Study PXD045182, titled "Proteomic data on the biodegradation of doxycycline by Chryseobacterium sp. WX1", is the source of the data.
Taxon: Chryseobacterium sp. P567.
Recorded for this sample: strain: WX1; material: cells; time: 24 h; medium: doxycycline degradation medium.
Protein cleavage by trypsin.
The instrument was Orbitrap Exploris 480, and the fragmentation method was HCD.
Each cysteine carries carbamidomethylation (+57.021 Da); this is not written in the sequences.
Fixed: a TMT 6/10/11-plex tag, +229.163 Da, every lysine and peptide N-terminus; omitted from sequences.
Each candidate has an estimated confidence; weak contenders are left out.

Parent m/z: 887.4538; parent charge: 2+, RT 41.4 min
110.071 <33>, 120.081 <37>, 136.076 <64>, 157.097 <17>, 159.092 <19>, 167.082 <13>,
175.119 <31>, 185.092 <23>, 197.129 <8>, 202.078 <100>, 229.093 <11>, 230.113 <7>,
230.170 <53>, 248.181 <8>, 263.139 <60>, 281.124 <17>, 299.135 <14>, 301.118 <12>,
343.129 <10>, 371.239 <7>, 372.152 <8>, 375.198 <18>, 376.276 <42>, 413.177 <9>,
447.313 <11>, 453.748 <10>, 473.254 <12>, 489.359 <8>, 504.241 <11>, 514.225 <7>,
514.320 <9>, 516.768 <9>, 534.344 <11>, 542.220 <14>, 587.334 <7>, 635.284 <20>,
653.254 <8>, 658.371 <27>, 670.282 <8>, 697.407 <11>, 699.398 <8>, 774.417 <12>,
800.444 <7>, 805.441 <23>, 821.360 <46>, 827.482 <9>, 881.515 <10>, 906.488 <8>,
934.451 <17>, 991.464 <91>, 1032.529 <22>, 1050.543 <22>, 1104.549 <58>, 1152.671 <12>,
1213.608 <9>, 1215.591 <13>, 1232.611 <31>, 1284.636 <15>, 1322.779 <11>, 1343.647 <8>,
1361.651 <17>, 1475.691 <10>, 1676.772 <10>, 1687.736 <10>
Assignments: y2 263.139, b4 587.334, b5 658.371, b6 805.441, b7 906.488, b9 1050.543, b10 1213.608, b11 1284.636, b9-H2O 1032.529, Imm-F 120.081, Imm-Y 136.076, tag ion 230.170
Assignment: NVSGAFTGSYAINPF
Match probability: 65%
Other candidates: NVSGAFTGSYALNPF (30%)
Measured neutral mass: 1772.893 Da